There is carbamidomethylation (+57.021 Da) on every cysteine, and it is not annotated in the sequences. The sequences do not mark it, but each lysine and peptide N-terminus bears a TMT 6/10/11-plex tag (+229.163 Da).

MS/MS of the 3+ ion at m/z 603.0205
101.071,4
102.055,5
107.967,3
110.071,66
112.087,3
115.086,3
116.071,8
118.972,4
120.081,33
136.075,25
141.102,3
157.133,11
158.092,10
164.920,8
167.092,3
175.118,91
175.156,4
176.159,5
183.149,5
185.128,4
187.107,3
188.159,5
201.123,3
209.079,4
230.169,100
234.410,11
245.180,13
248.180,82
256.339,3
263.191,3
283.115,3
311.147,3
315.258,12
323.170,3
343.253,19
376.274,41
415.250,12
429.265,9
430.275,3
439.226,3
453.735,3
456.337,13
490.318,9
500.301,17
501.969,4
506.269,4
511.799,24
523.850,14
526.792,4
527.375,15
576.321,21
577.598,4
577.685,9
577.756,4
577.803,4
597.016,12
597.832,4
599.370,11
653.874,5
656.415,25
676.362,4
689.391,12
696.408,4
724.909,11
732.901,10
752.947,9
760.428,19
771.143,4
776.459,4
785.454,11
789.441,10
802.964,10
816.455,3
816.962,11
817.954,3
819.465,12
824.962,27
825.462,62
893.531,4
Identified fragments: -
Proposed sequence: unassigned
Observed mass: 1806.040 Da

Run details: Source organism: Mus musculus. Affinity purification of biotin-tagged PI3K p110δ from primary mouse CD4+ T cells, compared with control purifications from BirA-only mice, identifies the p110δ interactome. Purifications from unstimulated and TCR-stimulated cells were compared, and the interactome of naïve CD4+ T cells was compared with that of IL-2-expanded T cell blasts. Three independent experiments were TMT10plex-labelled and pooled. Proteins were cut into peptides with trypsin. The spectra come from Q Exactive Plus, and fragmentation was by HCD.